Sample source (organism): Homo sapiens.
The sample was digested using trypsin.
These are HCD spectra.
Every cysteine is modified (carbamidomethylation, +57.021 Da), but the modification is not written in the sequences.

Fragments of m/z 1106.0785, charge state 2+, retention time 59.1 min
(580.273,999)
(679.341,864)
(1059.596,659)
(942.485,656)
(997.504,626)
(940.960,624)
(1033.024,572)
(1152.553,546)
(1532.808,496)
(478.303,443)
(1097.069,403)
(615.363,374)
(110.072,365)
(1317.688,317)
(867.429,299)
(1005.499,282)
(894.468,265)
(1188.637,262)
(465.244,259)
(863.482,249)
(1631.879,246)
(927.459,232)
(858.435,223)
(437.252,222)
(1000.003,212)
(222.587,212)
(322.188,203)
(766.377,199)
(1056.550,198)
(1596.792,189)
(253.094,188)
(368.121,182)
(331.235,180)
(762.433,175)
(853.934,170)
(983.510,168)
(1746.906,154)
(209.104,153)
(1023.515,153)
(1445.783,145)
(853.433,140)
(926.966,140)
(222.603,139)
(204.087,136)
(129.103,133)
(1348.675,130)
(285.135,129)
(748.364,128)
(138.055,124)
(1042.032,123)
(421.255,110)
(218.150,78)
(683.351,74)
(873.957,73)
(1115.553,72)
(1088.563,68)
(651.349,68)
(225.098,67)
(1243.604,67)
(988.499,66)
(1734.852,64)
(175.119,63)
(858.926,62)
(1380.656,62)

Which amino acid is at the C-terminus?
Lysine, written K.

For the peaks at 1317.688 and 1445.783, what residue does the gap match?
The separation is 128.095, consistent with lysine (K) at residue mass 128.095.

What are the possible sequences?
VLDHDVSKEEPVTFHFLAK
Confidence: confident

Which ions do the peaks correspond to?
ion	m/z
Imm-H	110.072
y(1)-H2O	129.103
y(2)	218.150
int(DH-CO)	225.098
int(DH)	253.094
int(FH)	285.135
y(3)	331.235
int(DHD)	368.121
a(4)	437.252
b(4)	465.244
y(4)	478.303
b(5)	580.273
y(5)	615.363
a(6)	651.349
b(6)	679.341
b(7)-H2O	748.364
y(6)	762.433
b(7)	766.377
b(15)-NH3^2+	858.926
y(7)	863.482
b(15)^2+	867.429
y(15)^2+	873.957
b(8)	894.468
b(16)^2+	940.960
y(16)^2+	942.485
b(17)-H2O^2+	988.499
b(17)^2+	997.504
y(17)^2+	1000.003
b(9)-H2O	1005.499
b(9)	1023.515
b(18)^2+	1033.024
y(18)^2+	1056.550
y(9)	1059.596
parent-H2O^2+	1097.069
b(10)	1152.553
y(10)	1188.637
y(11)	1317.688
b(12)	1348.675
y(12)	1445.783
y(13)	1532.808
b(14)	1596.792
y(14)	1631.879
y(15)	1746.906

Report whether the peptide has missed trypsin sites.
The sequence shows 1: after K8.

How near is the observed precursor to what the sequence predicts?
Calculated m/z 1106.0759 implies an error of +2.4 ppm.

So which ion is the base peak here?
m/z 580.273 is b(5): the first 5 residues (VLDHD), charge 1+.